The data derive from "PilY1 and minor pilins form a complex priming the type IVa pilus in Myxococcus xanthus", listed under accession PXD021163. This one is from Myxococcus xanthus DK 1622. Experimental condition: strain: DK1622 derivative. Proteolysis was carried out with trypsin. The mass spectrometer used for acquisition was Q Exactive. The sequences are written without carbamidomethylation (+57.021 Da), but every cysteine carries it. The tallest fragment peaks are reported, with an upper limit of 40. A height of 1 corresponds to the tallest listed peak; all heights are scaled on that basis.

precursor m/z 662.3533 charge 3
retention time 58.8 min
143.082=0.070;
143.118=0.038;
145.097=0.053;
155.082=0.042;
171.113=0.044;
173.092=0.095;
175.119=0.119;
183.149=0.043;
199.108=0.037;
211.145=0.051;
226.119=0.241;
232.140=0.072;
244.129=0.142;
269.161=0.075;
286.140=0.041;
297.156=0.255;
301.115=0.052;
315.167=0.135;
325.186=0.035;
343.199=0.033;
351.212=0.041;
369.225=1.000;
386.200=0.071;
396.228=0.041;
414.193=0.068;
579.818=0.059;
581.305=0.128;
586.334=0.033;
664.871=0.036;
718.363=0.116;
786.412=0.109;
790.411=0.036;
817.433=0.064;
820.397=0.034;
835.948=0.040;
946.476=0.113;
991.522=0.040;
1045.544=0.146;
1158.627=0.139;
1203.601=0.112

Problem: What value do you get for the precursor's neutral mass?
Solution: Computed: 1984.038 Da. Method: (m/z − 1.00728) × 3.

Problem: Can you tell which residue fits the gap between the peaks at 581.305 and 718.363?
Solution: A residue mass of 137.059, that of histidine (H), matches the observed gap of 137.058.

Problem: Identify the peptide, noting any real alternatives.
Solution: AATAVGADGIIVEVHPDPPR
Probability correct: 99%

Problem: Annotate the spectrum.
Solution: b2 143.082, internal AV-CO 143.118, internal AT-CO 145.097, internal AT-H2O 155.082, internal AV 171.113, internal AT 173.092, y1 175.119, b3-H2O 226.119, b3 244.129, internal DGI 286.140, b4-H2O 297.156, internal GADG 301.115, b4 315.167, internal ATAV 343.199, y3-H2O 351.212, y3 369.225, b5-H2O 396.228, y10++ 579.818, y5 581.305, y12++ 664.871, y6 718.363, y15++ 786.412, y7 817.433, y16++ 835.948, y8 946.476, y9 1045.544, y10 1158.627